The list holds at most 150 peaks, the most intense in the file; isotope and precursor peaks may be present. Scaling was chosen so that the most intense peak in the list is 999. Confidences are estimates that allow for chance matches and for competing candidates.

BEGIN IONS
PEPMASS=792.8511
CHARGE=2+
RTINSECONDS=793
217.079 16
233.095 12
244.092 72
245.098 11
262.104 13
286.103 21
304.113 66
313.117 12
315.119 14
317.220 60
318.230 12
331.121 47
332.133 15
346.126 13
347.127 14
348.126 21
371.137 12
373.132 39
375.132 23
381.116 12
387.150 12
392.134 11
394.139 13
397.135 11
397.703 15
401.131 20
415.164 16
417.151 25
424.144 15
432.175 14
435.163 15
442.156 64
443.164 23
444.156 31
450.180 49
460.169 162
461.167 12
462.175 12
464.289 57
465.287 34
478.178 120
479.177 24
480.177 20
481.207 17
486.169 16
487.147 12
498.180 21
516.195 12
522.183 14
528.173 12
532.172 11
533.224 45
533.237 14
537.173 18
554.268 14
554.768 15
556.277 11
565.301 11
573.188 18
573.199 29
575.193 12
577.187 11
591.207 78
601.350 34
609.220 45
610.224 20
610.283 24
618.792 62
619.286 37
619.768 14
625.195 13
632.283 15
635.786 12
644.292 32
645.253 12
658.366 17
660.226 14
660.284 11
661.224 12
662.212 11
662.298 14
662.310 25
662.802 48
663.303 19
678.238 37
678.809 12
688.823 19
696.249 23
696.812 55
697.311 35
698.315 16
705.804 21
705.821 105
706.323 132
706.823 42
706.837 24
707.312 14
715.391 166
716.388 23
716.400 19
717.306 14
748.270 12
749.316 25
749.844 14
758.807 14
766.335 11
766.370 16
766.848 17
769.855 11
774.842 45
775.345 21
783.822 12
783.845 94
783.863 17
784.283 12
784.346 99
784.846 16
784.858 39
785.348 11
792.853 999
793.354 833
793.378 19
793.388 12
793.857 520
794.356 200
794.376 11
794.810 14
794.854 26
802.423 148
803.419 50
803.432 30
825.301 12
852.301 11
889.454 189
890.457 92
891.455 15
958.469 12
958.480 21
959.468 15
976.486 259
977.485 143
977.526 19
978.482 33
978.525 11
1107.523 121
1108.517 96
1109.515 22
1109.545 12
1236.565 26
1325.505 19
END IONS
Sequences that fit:
1. SSSSEMSSSGGHFGLK, 0.99
Mods: none
Elemental formula: C64H101N19O26S
Calculated mass: 1583.6886 Da
Precursor mass error: -0.6 ppm
Share of listed intensity explained: 77%
Backbone bonds with an ion: 13 of 15
Organism: Mus musculus
Observed mass: 1583.688 Da
Order not shown by the fragments: L15-K16
Explained peaks: 244.09 b3-H2O, 245.10 b3-H2O M+1, 262.10 b3, 286.10 internal SSE-H2O, 304.11 internal SSE, 317.22 y3, 331.12 b4-H2O, 450.18 a5, 460.17 b5-H2O, 461.17 b5-H2O M+1, 464.29 y4, 478.18 b5, 479.18 b5 M+1, 554.27 y11++, 554.77 y11++ M+1, 591.21 b6-H2O, 601.35 y5, 609.22 b6, 610.22 b6 M+1, 610.28 y12-NH3++, 618.79 y12++, 658.37 y6, 662.30 y13++, 678.24 b7-H2O, 696.25 b7, 696.81 y14-H2O++, 697.31 y14-H2O++ M+1, 705.82 y14++, 706.32 y14++ M+1, 706.82 y14++ M+2, 715.39 y7, 716.39 y7 M+1, 716.40 y7 M+1, 783.85 prec-H2O++, 784.35 prec-NH3++, 784.85 prec-NH3++ M+1, 785.35 prec-NH3++ M+2, 792.85 prec++, 793.35 prec++ M+1, 793.86 prec++ M+2, 794.36 prec++ M+3, 802.42 y8, 803.43 y8 M+1, 852.30 b9-H2O, 889.45 y9, 890.46 y9 M+1, 891.46 y9 M+2, 958.48 y10-H2O, 959.47 y10-NH3, 976.49 y10, 977.49 y10 M+1, 978.48 y10 M+2, 1107.52 y11, 1108.52 y11 M+1, 1109.52 y11 M+2, 1236.57 y12, 1325.51 b14

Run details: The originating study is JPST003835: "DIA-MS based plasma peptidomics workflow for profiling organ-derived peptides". The sample originates from Mus musculus. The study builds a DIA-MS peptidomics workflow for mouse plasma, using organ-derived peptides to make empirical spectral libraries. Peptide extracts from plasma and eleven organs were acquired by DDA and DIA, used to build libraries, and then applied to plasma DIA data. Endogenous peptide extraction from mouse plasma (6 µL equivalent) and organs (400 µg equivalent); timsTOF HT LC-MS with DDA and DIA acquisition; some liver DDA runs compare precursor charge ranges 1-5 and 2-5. Proteolytic digestion was not part of the sample preparation. The data come from timsTOF HT.